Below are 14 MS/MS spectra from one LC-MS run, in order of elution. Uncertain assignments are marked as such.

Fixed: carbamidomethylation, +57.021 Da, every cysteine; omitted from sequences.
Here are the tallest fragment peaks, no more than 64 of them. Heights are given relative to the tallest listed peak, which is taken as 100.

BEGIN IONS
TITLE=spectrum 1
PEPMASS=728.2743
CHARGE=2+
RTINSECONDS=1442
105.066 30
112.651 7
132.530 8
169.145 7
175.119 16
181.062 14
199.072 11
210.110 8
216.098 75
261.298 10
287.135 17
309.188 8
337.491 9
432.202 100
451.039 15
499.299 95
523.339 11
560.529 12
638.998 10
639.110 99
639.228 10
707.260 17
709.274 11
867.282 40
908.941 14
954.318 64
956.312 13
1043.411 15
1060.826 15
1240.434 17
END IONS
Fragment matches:
- y1 +R, 175.119
- y3 +PC, 432.202
- y5 +CD, 707.260
- y6 +C, 867.282
- y7 +S, 954.318
- b2 +SQ, 216.098
- b3 +A, 287.135
- b2-17, 199.072
Peptide call: SQANTSCCDPCR 0.99
Error: +0.2 ppm | Intensity explained: 44%

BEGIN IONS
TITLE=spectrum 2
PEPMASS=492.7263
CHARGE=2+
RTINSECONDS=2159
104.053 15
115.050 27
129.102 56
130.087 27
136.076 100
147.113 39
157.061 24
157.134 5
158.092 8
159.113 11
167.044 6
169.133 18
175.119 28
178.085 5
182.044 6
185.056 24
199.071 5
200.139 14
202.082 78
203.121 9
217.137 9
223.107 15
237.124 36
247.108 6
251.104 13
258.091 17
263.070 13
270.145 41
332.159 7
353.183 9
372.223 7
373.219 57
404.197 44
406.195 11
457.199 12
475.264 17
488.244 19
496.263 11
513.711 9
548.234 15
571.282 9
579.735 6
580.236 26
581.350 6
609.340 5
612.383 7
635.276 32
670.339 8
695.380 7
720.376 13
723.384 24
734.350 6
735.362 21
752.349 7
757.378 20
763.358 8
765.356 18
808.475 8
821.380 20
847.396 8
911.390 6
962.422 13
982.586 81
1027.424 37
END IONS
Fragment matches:
- y1 +R, 175.119
- y3 +PT, 373.219
- y4 +D, 488.244
- y5 +M[Oxidation], 635.276
- y6 +V, 734.350
- y7 +S, 821.380
- b2 +YS, 251.104
- y1-17, 158.092
- y5-64, 571.282
- b3-18, 332.159
- b5-64, 548.234
- a2, 223.107
- immonium M, 104.053
- immonium Y, 136.076
Peptide call: YSVM[Oxidation]DPTR 0.99
Error: -0.2 ppm | Intensity explained: 27%

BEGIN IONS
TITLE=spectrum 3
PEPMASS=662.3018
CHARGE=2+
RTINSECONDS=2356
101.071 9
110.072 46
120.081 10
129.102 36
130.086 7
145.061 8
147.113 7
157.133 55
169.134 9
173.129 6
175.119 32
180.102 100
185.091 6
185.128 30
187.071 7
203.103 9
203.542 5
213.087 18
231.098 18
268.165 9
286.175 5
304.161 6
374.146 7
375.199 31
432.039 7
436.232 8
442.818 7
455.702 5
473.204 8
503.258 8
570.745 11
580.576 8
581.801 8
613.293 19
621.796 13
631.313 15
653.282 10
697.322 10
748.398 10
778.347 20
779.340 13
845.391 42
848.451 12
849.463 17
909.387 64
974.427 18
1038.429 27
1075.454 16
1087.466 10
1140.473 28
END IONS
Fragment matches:
- y1 +R, 175.119
- y2 +E, 304.161
- y3 +A, 375.199
- y4 +Q, 503.258
- y5 +Q, 631.313
- y6 +M[Oxidation], 778.347
- y7 +M, 909.387
- y8 +E, 1038.429
- b2 +AL, 185.128
- b3 +T, 286.175
- y5-18, 613.293
- y7-64, 845.391
- b3-18, 268.165
- a2, 157.133
- immonium Q, 101.071
Peptide call: ALTEMM[Oxidation]QQAER 0.98
Error: -5.2 ppm | Intensity explained: 42%

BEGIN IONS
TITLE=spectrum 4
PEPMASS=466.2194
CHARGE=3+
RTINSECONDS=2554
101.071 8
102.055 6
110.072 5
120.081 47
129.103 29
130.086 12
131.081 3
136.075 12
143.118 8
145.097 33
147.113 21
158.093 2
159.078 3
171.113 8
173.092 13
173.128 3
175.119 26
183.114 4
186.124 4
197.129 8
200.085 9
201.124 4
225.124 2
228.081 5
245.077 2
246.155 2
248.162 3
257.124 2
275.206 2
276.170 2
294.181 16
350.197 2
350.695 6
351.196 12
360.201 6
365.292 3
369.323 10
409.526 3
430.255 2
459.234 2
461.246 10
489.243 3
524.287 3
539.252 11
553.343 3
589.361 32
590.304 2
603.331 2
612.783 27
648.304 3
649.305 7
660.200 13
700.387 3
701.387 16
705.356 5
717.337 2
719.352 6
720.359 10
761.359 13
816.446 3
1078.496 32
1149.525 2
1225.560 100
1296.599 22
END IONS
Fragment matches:
- y1 +R, 175.119
- y7, 761.359
- y8^2 +R, 459.234
- y9^2 +C, 539.252
- y10^2 +F, 612.783
- y11^2 +A, 648.304
- b2 +TA, 173.092
- y1-17, 158.093
- a2, 145.097
- immonium E, 102.055
- immonium F, 120.081
Peptide call: TAFCRPTGAMER 0.99
Error: -1.7 ppm | Intensity explained: 27%

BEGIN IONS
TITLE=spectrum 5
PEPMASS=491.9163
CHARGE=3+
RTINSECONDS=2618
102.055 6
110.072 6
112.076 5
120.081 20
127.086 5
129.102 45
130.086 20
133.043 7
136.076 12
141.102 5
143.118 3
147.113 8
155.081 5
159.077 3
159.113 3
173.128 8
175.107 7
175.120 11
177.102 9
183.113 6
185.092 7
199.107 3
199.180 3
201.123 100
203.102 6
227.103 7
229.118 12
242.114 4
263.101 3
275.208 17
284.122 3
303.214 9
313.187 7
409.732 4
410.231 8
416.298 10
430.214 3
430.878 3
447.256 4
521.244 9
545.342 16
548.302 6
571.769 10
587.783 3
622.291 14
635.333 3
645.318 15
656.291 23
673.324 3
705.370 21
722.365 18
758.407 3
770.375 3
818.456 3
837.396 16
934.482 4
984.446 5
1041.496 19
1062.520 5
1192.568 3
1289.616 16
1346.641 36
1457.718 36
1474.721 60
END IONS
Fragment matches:
- y1 +R, 175.120
- y2 +K, 303.214
- y3 +L, 416.298
- y4 +E, 545.342
- y5 +C, 705.370
- y6 +L, 818.456
- y6^2, 409.732
- y8 +ED, 1062.520
- y10^3 +PE, 430.214
- y11^2 +G, 673.324
- b6, 656.291
- y9-17^2, 587.783
- immonium E, 102.055
- immonium C(cam), 133.043
Peptide call: KGPEEDLCELKR 0.90
Error: -1.5 ppm | Intensity explained: 16%
Another precursor seems to contribute: DLTTGFDSSTGDKK, 3+, precursor 491.24. Ions: y1 147.113, b2 229.118, y2 275.208, y4 447.256, y5 548.302, y6 635.333, y7 722.365, y8 837.396

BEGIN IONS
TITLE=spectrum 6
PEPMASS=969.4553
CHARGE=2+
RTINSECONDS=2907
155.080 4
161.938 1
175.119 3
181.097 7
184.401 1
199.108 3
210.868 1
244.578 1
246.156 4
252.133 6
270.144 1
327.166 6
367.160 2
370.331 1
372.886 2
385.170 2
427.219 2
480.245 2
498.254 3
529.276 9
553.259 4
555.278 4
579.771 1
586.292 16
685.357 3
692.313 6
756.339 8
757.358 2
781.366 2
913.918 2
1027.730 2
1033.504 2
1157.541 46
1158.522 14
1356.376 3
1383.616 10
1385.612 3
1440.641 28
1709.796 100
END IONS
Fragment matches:
- y1 +R, 175.119
- y2 +A, 246.156
- y5 +PGE, 529.276
- y6 +G, 586.292
- y7 +V, 685.357
- y11, 1157.541
- y13 +PE, 1383.616
- y13^2, 692.313
- y14 +G, 1440.641
- y15^2 +A, 756.339
- y17 +PT, 1709.796
- b4, 427.219
- b5 +A, 498.254
- b6 +G, 555.278
- b8 +PE, 781.366
- b5-18, 480.245
- int. GP, 155.080
- int. PT-18, 181.097
- int. PT, 199.108
- int. PTA-18, 252.133
- int. PTA, 270.144
- int. PTAG, 327.166
- int. DPTA, 385.170
- int. PTAGPE, 553.259
Peptide call: IDPTAGPEPCSQVGPGEAR 0.99
Error: +0.6 ppm | Intensity explained: 88%

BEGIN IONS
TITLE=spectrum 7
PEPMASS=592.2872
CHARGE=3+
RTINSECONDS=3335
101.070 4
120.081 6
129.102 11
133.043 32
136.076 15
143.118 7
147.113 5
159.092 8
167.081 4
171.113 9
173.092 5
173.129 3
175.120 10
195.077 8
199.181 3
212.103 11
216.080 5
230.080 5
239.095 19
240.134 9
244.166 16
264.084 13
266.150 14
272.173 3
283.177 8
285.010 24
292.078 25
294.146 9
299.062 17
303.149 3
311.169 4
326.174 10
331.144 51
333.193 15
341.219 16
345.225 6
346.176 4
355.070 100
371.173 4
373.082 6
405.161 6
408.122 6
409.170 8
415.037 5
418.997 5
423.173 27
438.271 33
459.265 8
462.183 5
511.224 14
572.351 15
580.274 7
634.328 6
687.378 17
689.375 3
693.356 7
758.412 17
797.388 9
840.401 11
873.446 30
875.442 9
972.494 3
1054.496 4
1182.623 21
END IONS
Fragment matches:
- y1 +K, 147.113
- y2 +P, 244.166
- y3 +P, 341.219
- y3^2, 171.113
- y4 +P, 438.271
- y7 +CQN, 840.401
- y9 +DV, 1054.496
- b4, 511.224
- y1-18, 129.102
- b3-18, 346.176
- a2, 173.129
- immonium Q, 101.070
- immonium C(cam), 133.043
- immonium Y, 136.076
Peptide call: LSYM[Oxidation]PIDVCQNPPPK 0.99
Error: -1.8 ppm | Intensity explained: 22%

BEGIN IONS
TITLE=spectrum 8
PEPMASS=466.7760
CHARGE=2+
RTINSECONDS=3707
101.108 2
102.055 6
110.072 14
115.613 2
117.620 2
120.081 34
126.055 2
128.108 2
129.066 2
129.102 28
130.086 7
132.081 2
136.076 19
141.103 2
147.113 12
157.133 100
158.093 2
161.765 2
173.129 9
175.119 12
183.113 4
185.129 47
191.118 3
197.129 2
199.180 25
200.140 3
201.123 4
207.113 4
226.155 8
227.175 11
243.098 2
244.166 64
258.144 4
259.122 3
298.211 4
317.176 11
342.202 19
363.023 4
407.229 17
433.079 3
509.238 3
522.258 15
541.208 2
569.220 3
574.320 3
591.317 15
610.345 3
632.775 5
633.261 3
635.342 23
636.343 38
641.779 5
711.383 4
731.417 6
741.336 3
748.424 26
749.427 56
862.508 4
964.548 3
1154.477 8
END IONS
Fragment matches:
- y1 +K, 147.113
- y2 +P, 244.166
- y3 +Y, 407.229
- y4 +D, 522.258
- y5 +L, 635.342
- y6 +L, 748.424
- b2 +AL, 185.129
- b3 +L, 298.211
- y1-18, 129.102
- y1-17, 130.086
- y2-18, 226.155
- a2, 157.133
- int. LL-28, 199.180
- int. LL, 227.175
- int. LLD, 342.202
- immonium K, 101.108
- immonium Y, 136.076
Peptide call: ALLLDYPK 0.99
Error: -0.5 ppm | Intensity explained: 58%

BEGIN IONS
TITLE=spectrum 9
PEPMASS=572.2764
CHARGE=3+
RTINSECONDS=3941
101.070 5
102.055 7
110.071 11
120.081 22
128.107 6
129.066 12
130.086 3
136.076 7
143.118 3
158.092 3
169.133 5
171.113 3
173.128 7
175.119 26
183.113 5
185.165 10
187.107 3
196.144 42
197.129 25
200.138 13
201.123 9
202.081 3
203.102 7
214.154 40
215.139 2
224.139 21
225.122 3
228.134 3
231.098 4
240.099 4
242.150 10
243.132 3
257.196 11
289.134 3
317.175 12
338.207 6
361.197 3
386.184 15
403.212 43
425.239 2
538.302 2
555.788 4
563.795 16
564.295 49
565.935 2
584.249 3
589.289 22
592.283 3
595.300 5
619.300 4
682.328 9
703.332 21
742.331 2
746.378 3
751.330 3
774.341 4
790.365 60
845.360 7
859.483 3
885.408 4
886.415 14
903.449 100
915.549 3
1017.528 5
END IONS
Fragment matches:
- y4, 584.249
- y6 +FN, 845.360
- b2 +NL, 228.134
- b9, 1017.528
- y1-17, 130.086
- y2-18, 289.134
- a2, 200.138
- immonium Q, 101.070
- immonium F, 120.081
- immonium Y, 136.076
Peptide call: NLVTSNQLFNYNCK 0.90
Error: -4.1 ppm | Intensity explained: 9%
Another precursor seems to contribute: QILSNWPMR, 2+, precursor 572.80. Ions: y1 175.119, b2 242.150, y3 403.212, y4 589.289, y5 703.332, y6 790.365, y7 903.449

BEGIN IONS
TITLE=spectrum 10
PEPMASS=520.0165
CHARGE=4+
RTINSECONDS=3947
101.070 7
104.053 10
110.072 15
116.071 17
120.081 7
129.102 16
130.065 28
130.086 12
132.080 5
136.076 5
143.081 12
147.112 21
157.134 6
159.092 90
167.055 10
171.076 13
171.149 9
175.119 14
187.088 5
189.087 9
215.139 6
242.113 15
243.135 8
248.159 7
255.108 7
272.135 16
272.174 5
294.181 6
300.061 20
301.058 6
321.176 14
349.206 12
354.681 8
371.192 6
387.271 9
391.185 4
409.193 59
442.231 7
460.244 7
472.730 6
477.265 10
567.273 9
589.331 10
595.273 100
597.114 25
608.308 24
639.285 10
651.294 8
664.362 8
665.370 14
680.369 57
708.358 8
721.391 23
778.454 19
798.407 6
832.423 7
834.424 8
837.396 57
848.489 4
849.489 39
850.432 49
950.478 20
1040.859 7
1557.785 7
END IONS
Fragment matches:
- y1 +R, 175.119
- y3 +VI, 387.271
- y5 +SD, 589.331
- y8 +GST, 834.424
- b9^2, 472.730
- y4-17^2, 243.135
- a2, 171.149
- immonium H, 110.072
- immonium W, 159.092
Peptide call: VVLHHGEGDWLGSTSDVIR 0.90
Error: -0.9 ppm | Intensity explained: 16%
Another precursor seems to contribute: DRHWIELMQTTK, 3+, precursor 519.93. Ions: y1 147.112, y2 248.159, b2 272.135, y3 349.206, b3 409.193, y4 477.265, b4 595.273, y5 608.308, b5 708.358, y6 721.391, b6 837.396, y7 850.432, b7 950.478

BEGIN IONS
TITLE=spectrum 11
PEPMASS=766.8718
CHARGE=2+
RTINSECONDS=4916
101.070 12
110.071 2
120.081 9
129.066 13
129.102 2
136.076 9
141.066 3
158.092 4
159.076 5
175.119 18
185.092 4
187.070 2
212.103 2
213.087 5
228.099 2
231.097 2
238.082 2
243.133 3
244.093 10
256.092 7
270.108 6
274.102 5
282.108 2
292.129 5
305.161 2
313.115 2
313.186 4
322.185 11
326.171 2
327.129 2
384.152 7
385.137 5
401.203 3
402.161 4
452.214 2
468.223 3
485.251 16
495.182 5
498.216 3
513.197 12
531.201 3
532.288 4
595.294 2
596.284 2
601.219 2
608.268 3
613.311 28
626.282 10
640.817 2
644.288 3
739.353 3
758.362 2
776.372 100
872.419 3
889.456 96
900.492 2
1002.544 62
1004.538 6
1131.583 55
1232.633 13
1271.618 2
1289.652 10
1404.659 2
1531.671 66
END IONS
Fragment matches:
- y1 +R, 175.119
- y2 +F, 322.185
- y3 +Y, 485.251
- y4 +Q, 613.311
- y5 +Y, 776.372
- y6 +L, 889.456
- y7 +L, 1002.544
- y8 +E, 1131.583
- y9 +T, 1232.633
- y10 +G, 1289.652
- b2 +GA, 129.066
- b3 +D, 244.093
- b5 +GT, 402.161
- b6 +E, 531.201
- b7 +L, 644.288
- y1-17, 158.092
- y2-17, 305.161
- y3-17, 468.223
- y4-18, 595.294
- y4-17, 596.284
- b5-18, 384.152
- b6-18, 513.197
- b7-18, 626.282
- a2, 101.070
- precursor-17^2, 758.362
- int. GT-18, 141.066
- int. GT, 159.076
- int. AD, 187.070
- int. TE-18, 213.087
- int. TE, 231.097
- int. EL, 243.133
- int. DGT-18, 256.092
- int. DGT, 274.102
- int. YQ, 292.129
- int. GTEL, 401.203
- immonium F, 120.081
- immonium Y, 136.076
Peptide call: GADGTELLYQYFR 0.99
Error: -1.1 ppm | Intensity explained: 80%

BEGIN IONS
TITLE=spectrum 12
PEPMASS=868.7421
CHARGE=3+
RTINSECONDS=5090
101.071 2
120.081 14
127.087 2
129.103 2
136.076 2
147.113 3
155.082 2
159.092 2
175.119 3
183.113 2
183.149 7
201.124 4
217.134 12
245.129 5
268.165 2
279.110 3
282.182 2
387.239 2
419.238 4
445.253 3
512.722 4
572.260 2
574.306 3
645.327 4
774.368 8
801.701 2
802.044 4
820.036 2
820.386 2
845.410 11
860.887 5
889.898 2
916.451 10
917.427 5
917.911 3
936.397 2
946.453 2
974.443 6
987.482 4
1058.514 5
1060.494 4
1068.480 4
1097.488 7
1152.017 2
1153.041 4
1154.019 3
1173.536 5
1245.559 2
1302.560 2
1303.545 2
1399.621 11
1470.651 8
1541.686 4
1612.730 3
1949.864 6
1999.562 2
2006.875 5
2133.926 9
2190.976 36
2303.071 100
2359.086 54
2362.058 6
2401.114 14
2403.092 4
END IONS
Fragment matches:
- y1 +R, 175.119
- y4 +AQA, 445.253
- y6 +AE, 645.327
- y7 +E, 774.368
- y8 +A, 845.410
- y9 +A, 916.451
- y10 +A, 987.482
- y11 +A, 1058.514
- y12 +D, 1173.536
- b2 +FP, 245.129
- b22, 2359.086
- a2, 217.134
- immonium Q, 101.071
- immonium F, 120.081
Peptide call: FPPTFEEEHGFIDAAAAEAEAQAR 0.90
Error: +4.5 ppm | Intensity explained: 30%

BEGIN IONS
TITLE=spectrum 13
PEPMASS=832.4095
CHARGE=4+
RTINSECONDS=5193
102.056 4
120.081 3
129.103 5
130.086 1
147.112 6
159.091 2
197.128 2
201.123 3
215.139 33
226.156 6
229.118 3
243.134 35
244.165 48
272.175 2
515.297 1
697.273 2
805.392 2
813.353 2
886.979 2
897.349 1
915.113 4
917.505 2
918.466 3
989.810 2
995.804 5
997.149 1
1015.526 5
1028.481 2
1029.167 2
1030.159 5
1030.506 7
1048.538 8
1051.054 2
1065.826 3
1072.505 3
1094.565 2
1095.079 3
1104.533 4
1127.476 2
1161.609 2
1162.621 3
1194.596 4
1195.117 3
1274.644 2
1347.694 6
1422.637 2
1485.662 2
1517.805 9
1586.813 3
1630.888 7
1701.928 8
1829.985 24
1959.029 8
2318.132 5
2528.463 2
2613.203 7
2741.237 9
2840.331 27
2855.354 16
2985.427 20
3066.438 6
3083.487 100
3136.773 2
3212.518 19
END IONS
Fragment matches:
- y1 +K, 147.112
- y2 +P, 244.165
- y4 +RD, 515.297
- y8, 1048.538
- y9 +L, 1161.609
- y10 +W, 1347.694
- y12 +GI, 1517.805
- y13 +L, 1630.888
- y14 +A, 1701.928
- y15^2 +A, 886.979
- y16 +G, 1829.985
- y17 +E, 1959.029
- y18^2 +A, 1015.526
- y19^2 +A, 1051.054
- y20^2 +S, 1094.565
- y22^2 +AE, 1194.596
- y27, 2985.427
- y27^3, 995.804
- b2 +IE, 243.134
- b16^2, 813.353
- b28, 3083.487
- b28^3, 1028.481
- y1-18, 129.103
- y1-17, 130.086
- y2-18, 226.156
- b28-17, 3066.438
- a2, 215.139
- int. EV-28, 201.123
- int. EV, 229.118
- immonium E, 102.056
- immonium W, 159.091
- y9 M+1, 1162.621
Peptide call: IEVENCGHAESAAEGAALGIWLYQELRDPK 0.50; else IEVENCGHAESAAEGAALGIWIYQELRDPK 0.50
The sequence fits with Ile and with Leu.

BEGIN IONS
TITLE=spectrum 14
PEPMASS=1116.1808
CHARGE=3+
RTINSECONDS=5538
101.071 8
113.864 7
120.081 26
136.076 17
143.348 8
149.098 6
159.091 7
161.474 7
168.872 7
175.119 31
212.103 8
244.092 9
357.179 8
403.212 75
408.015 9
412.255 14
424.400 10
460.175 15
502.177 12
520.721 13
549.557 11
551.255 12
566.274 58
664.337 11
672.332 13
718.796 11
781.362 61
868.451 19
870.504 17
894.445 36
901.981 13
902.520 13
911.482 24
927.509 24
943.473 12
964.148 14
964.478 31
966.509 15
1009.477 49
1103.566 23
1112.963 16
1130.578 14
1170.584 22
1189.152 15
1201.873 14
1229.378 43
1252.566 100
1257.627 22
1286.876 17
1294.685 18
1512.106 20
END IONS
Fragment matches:
- y1 +R, 175.119
- y3 +PM, 403.212
- y4 +Y, 566.274
- y6 +SQ, 781.362
- y7 +L, 894.445
- y8 +D, 1009.477
- y10 +GW, 1252.566
- b4, 412.255
- b6 +ME, 672.332
- b8-18, 868.451
- int. DQ, 244.092
- int. NEEE, 502.177
- immonium Q, 101.071
- immonium Y, 136.076
- immonium W, 159.091
Peptide call: LVQAMETIDQINEEETSYGWDLSQYPMR 0.90
Error: +1.1 ppm | Intensity explained: 48%

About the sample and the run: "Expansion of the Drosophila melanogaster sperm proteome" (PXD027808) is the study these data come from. Species of origin: Drosophila melanogaster. Proteomic analysis of sperm isolated from seminal vesicles of Drosophila melanogaster males to expand the sperm proteome. Sperm came from 7-day-old virgin and mated males, about 300 males pooled per replicate, with two biological replicates per condition planned. Sperm in LDS buffer with reducing agent, 1D SDS-PAGE, in-gel trypsin digestion; nano C18 EASY-spray column, 120 min acetonitrile gradient; Q Exactive, data-dependent Top 20 MS/MS. Experimental condition: strain: w1118; material: sperm from seminal vesicles; time: 7 days old; medium: cornmeal medium. Proteins were cut into peptides with trypsin. Source instrument: Q Exactive.